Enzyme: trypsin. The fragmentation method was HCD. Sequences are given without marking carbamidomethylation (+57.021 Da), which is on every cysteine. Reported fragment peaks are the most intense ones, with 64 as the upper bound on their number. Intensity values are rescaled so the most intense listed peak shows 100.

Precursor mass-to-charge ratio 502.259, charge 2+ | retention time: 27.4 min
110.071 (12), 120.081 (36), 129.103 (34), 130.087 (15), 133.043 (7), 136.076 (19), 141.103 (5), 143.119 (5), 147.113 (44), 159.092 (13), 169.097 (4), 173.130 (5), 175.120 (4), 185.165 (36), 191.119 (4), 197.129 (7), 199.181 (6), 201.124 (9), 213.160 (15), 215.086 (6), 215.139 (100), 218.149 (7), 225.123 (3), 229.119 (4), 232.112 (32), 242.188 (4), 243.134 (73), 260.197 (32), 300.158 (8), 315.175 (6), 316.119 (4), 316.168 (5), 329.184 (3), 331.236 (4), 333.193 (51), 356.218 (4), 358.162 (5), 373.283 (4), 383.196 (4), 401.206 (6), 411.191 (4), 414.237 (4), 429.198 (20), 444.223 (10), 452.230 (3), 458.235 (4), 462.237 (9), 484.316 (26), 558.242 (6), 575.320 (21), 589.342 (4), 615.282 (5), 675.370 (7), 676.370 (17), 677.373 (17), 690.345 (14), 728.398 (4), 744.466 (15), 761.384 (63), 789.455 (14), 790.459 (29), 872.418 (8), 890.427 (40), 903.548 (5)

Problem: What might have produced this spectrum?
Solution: LEADLEWK
Match probability: 99%

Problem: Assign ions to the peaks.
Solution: a2 (215.139), b2 (243.134), y6 (761.384), y2 (333.193), y1 (147.113), y7 (890.427), y1-H2O (129.103), y4 (575.320), b4 (429.198), y1-NH3 (130.087), y5 (690.345), immonium W (159.092), y3-H2O (444.223), y3 (462.237), internal DL-CO (201.124), y7-H2O (872.418), internal ADL (300.158), a4 (401.206), y2-NH3 (316.168), internal DLE (358.162), internal DL (229.119), b4-H2O (411.191), b2-H2O (225.123)

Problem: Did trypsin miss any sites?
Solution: None present.

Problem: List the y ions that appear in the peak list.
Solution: y1, y2, y3, y4, y5, y6 and y7.